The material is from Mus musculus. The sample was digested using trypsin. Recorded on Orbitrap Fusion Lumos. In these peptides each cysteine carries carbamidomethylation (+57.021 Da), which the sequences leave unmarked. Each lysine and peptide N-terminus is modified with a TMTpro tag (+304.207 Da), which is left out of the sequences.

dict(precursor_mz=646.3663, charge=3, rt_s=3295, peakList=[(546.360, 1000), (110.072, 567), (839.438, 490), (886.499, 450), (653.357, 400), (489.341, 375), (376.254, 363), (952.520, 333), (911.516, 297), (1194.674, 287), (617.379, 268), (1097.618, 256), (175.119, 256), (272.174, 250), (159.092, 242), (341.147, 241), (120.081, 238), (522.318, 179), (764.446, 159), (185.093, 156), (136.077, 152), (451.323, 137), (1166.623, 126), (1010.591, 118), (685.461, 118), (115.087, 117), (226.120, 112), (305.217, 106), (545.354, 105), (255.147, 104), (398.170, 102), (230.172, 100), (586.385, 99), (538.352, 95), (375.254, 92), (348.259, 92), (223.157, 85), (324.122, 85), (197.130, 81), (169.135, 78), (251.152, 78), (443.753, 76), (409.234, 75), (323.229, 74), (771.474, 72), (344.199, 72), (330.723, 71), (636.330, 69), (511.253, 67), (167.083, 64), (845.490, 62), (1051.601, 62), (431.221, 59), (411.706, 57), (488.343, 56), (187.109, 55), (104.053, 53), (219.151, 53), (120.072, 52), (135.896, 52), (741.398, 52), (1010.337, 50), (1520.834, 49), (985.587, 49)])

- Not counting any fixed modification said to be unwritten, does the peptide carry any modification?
  None to report.

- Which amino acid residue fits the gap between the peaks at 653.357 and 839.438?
  The residue mass of tryptophan (W) is 186.079, which matches the gap of 186.081.

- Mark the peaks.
  104.053 is imm M, 110.072 is imm H, 159.092 is imm W, 175.119 is y1+, 223.157 is internal LH-CO, 226.120 is internal PQ, 251.152 is internal LH, 255.147 is y2-NH3+, 272.174 is y2+, 305.217 is tag ion, 341.147 is internal PQD, 348.259 is a1+, 376.254 is b1+, 398.170 is internal GPQD, 409.234 is y3+, 411.706 is y6-NH3++, 489.341 is b2+, 522.318 is y4+, 546.360 is b3+, 636.330 is y5-NH3+, 653.357 is y5+, 771.474 is b5+, 839.438 is y6+, 886.499 is b6+, 952.520 is y7+, 1051.601 is y8+, 1166.623 is y9+

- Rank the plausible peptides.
  ALGPQDVLWMLHPR [99%]

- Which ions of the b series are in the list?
  b1, b2, b3, b5 and b6.

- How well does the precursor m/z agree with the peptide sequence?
  m/z calculated: 646.3632. Resulting error: +4.8 ppm.

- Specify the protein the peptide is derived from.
  L-fucose kinase (Fcsk, Q7TMC8), residues 499 to 512 (not unique: other genes encoding it, 1).

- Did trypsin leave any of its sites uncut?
  There are none.